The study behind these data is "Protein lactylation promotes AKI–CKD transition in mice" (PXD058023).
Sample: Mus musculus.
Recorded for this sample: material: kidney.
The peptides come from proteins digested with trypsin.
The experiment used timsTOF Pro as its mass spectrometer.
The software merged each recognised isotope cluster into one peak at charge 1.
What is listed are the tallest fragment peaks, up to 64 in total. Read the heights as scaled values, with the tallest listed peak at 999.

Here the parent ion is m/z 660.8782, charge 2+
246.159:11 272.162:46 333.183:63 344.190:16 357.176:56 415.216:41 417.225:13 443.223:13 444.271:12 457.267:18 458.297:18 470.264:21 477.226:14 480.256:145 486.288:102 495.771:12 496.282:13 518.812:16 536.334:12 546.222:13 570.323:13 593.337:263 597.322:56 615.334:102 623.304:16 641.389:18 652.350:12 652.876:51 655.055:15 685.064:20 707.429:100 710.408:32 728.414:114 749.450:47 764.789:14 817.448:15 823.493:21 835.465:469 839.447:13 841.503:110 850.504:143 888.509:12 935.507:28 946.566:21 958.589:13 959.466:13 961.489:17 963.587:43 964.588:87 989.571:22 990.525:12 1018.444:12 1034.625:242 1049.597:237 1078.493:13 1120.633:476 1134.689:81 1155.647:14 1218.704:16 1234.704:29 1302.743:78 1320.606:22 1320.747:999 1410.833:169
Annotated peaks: 246.159 (y2), 333.183 (y3), 480.256 (y4), 593.337 (y5), 835.465 (y7), 1049.597 (y8), 1120.633 (y9), 272.162 (b3), 486.288 (b4), 615.334 (b5), 728.414 (b6), 841.503 (b7), 817.448 (y7-H2O), 597.322 (b5-H2O), 710.408 (b6-H2O), 823.493 (b7-H2O), 458.297 (a4), 1320.747 (prec), 415.216 (int AK[+86.0368]E), 457.267 (int K[+86.0368]EL)
Match: SLAK[+86.0368]ELIFSAR
Certainty: 0.90
Close rivals: none
Chemical formula: C60H101N15O18
Matched intensity: 67%
Bonds covered: 8 of 10
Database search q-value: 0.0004
Source protein: Methylglutaconyl-CoA hydratase, mitochondrial (Auh, Q9JLZ3)
Species: Mus musculus
Residues the ladder does not order: S1-L2, A10-R11